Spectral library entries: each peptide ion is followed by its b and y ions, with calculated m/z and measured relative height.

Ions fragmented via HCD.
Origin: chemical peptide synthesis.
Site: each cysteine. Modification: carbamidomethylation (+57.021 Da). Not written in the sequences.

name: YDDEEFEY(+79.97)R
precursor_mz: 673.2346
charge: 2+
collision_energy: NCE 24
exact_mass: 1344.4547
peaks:
175.119 ... 160 (y1)
279.098 ... 509 (b2)
394.124 ... 280 (b3)
418.149 ... 260 (y2)
523.167 ... 230 (b4)
534.190 ... 180 (y7^2)
547.191 ... 290 (y3)
652.210 ... 200 (b5)
694.260 ... 999 (y4)
823.302 ... 350 (y5)
952.345 ... 240 (y6)
1067.372 ... 889 (y7)
1182.399 ... 420 (y8)

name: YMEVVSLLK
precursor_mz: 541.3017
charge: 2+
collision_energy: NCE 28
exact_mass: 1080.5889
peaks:
147.113 ... 30 (y1)
260.197 ... 40 (y2)
295.111 ... 220 (b2)
373.281 ... 30 (y3)
424.154 ... 110 (b3)
459.770 ... 30 (y8^2)
460.313 ... 110 (y4)
523.222 ... 30 (b4)
559.381 ... 170 (y5)
658.450 ... 250 (y6)
787.492 ... 999 (y7)
918.533 ... 250 (y8)

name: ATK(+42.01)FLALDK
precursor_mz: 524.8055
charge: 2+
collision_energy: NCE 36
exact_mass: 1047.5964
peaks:
147.113 ... 350 (y1)
173.092 ... 180 (b2)
262.140 ... 599 (y2)
343.198 ... 50 (b3)
375.224 ... 410 (y3)
438.763 ... 160 (y7^2)
446.261 ... 599 (y4)
489.287 ... 50 (y8^2)
490.266 ... 30 (b4)
559.345 ... 539 (y5)
706.413 ... 999 (y6)
876.519 ... 430 (y7)

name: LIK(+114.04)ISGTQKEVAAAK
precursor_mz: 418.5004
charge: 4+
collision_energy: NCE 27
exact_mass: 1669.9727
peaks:
147.113 ... 200 (y1)
180.616 ... 20 (y4^2)
218.150 ... 150 (y2)
227.175 ... 180 (b2)
235.160 ... 90 (b3^2)
289.187 ... 130 (y3)
358.719 ... 50 (y7^2)
360.224 ... 210 (y4)
361.889 ... 10 (b9^3)
422.748 ... 40 (y8^2)
459.293 ... 100 (y5)
469.313 ... 240 (b3)
473.272 ... 100 (y9^2)
482.275 ... 290 (y13^3)
501.783 ... 330 (y10^2)
519.970 ... 190 (y14^3)
545.299 ... 999 (y11^2)
582.397 ... 40 (b4)
588.335 ... 210 (y6)
601.841 ... 360 (y12^2)
606.851 ... 30 (b10^2)
656.385 ... 20 (b11^2)
716.430 ... 160 (y7)
722.910 ... 30 (y13^2)
844.489 ... 50 (y8)
1089.590 ... 30 (y11)

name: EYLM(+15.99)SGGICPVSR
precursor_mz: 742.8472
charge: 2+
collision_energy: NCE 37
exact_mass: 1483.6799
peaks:
175.119 ... 160 (y1)
262.151 ... 150 (y2)
293.113 ... 410 (b2)
361.219 ... 30 (y3)
406.197 ... 80 (b3)
423.219 ... 20 (y8^2)
458.272 ... 579 (y4)
540.252 ... 10 (y10^2)
618.303 ... 480 (y5)
731.387 ... 110 (y6)
788.408 ... 260 (y7)
845.430 ... 549 (y8)
932.462 ... 999 (y9)
1079.497 ... 120 (y10)
1192.581 ... 20 (y11)

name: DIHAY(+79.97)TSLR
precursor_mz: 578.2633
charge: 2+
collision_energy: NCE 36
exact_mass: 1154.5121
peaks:
175.119 ... 190 (y1)
288.203 ... 40 (y2)
366.177 ... 240 (b3)
375.235 ... 50 (y3)
437.214 ... 40 (b4)
464.208 ... 999 (y7^2)
476.283 ... 100 (y4)
520.750 ... 40 (y8^2)
680.244 ... 20 (b5)
719.312 ... 300 (y5)
790.349 ... 859 (y6)
927.408 ... 160 (y7)

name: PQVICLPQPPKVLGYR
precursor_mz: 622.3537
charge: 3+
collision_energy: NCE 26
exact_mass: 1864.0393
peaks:
226.119 ... 678 (b2)
325.187 ... 357 (b3)
438.271 ... 107 (b4)
465.282 ... 500 (y8^2)
577.838 ... 357 (y10^2)
598.302 ... 107 (b5)
634.380 ... 178 (y11^2)
711.386 ... 214 (b6)
714.395 ... 392 (y12^2)
770.937 ... 642 (y13^2)
820.471 ... 999 (y14^2)
832.504 ... 107 (y7)
884.501 ... 143 (y15^2)
929.557 ... 428 (y8)
936.497 ... 107 (b8)
1154.668 ... 214 (y10)